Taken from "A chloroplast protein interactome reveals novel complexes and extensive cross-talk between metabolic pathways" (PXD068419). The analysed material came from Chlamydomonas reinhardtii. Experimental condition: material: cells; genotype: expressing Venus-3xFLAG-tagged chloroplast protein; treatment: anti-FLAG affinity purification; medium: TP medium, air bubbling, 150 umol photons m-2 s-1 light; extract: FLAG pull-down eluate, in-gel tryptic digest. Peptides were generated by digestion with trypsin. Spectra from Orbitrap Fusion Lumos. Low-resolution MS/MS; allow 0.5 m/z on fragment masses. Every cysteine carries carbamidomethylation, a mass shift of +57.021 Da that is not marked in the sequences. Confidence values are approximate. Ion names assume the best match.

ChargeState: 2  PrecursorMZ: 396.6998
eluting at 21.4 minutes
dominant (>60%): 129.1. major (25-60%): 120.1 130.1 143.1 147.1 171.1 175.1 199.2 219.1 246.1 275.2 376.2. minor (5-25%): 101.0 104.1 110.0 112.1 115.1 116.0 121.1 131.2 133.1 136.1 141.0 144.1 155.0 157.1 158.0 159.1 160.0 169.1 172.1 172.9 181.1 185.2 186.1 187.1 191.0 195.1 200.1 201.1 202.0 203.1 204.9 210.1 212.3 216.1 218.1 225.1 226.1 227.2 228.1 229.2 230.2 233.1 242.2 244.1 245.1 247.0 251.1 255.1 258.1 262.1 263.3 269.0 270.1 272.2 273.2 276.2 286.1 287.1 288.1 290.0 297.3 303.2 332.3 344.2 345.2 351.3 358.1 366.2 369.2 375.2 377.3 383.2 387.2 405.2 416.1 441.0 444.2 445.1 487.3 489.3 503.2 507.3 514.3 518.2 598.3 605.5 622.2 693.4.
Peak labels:
mz,ion
147.1,y1 +K
218.1,y2 +A
275.2,y3 +G
376.2,y4 +T
507.3,y5 +M
622.2,y6 +D
693.4,y7 +A
171.1,b2 +VA
286.1,b3 +D
518.2,b5 +MT
129.1,y1-H2O
143.1,a2
258.1,a3 or y3-NH3
104.1,imm M
377.3,y4 isotope
Candidate: VADMTGAK [99%]
Chemical formula: C32H57N9O12S; Theoretical neutral mass: 791.3847 Da; Error: +0.4 ppm; Matched intensity: 29%; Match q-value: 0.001; Observed mass: 791.385 Da